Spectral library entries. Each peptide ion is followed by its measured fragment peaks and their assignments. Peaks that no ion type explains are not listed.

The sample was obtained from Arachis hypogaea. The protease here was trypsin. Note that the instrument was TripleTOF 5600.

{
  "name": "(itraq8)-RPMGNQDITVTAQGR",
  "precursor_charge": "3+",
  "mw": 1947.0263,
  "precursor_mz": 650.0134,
  "ms2": {"158.09": [34, "y1-NH3"], "175.12": [49, "y1"], "431.24": [28, "y4"], "461.31": [38, "b1"], "480.76": [20, "y9^2"], "532.28": [70, "y5"], "608.82": [36, "b8^2"], "631.35": [42, "y6"], "732.40": [100, "y7"], "845.48": [48, "y8"], "860.47": [29, "b5"], "960.51": [40, "y9"], "988.52": [21, "b6"], "1103.55": [52, "b7"], "1317.67": [37, "b9"]}
}
Estimated confidence: firm, 99%

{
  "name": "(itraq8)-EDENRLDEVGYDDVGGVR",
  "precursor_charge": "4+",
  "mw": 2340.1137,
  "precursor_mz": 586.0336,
  "ms2": {"136.07": [86, "imm. Y"], "175.12": [18, "y1"], "388.23": [100, "y4"], "434.25": [17, "b1"], "487.30": [31, "y5"], "549.28": [15, "b2"], "602.33": [30, "y6"], "653.33": [19, "b8^2"], "702.85": [13, "b9^2"], "717.36": [32, "y7"], "927.93": [17, "b13^2"], "1176.59": [29, "b7"], "1277.62": [19, "a8"], "1305.60": [54, "b8"], "1461.70": [32, "b10"]}
}
Estimated confidence: firm, 99%